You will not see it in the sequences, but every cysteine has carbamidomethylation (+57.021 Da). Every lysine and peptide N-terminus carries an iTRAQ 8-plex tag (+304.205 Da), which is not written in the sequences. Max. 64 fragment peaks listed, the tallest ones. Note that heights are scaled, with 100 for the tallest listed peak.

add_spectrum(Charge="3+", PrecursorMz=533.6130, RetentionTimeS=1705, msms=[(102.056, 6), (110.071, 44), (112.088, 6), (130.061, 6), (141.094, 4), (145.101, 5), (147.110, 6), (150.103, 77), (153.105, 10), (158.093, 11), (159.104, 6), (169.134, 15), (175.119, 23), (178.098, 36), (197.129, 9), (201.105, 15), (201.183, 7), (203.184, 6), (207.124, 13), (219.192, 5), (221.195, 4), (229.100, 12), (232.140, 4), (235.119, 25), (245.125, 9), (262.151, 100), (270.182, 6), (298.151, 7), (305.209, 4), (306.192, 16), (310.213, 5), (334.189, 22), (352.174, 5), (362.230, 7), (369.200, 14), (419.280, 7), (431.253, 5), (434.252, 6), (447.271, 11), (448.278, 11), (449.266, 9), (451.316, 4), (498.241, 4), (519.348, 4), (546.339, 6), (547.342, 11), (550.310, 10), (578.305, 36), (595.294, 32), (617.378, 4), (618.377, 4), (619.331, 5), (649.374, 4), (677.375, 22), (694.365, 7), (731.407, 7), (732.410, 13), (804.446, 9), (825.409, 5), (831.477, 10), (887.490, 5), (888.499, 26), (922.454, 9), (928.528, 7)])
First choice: GSEVPMVPEHGR [almost certain, 99%]
Modified residues: only the fixed ones
Theoretical neutral mass: 1597.8189 Da
Protein: Alpha-2-macroglobulin (LOC102175560, A0A452EU19)
Location: 888-899
Observed mass: 1597.817 Da
Order not shown by the fragments: none
Labelled peaks:
immonium H: 110.071
b3: 578.305
y5: 595.294
y1: 175.119
b4: 677.375
y3: 369.200
y1-NH3: 158.093
a3: 550.310
y8: 922.454
b2: 449.266
b1: 362.230
y5^2: 298.151
y6: 694.365
immonium R-NH3: 112.088
immonium E: 102.056
y3-NH3: 352.174
y7: 825.409
b2-H2O: 431.253
y2: 232.140
y4: 498.241

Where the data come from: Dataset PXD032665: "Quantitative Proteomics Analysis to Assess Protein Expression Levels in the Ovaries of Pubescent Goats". The sample is from Capra hircus. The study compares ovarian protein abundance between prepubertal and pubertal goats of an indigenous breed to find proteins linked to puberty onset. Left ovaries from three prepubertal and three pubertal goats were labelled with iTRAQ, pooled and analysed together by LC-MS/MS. Recorded for this sample: strain: Anhui white goat; material: ovary; itraq mix: prepubertal and pubertal ovaries. Digestion was done with trypsin. For these measurements the instrument was Q Exactive HF.